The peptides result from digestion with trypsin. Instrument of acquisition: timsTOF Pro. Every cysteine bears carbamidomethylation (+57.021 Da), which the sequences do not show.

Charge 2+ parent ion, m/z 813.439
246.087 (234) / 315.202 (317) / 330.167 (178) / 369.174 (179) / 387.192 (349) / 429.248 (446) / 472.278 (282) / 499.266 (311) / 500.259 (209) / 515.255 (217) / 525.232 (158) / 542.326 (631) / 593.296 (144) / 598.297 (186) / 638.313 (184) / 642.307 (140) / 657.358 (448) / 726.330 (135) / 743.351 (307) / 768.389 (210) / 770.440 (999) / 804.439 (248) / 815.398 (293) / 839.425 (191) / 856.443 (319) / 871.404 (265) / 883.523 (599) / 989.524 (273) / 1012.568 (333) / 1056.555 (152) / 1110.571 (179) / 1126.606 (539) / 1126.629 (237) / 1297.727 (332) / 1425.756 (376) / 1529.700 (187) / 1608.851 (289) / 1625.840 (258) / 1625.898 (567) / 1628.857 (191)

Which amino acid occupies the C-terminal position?
Lysine, written K.

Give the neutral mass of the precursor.
1624.863 Da = 2 × (m/z − 1.00728).

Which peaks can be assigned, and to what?
  315.202 y3
  429.248 y4
  542.326 y5
  657.358 y6
  770.440 y7
  883.523 y8
  1012.568 y9
  1126.606 y10
  1425.756 y13
  330.167 b3
  387.192 b4
  743.351 b7
  856.443 b8
  369.174 b4-H2O
  726.330 b7-NH3
  839.425 b8-NH3
  804.439 prec-H2O(2+)

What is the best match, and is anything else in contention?
SIEGLNEILDINPAK (99%)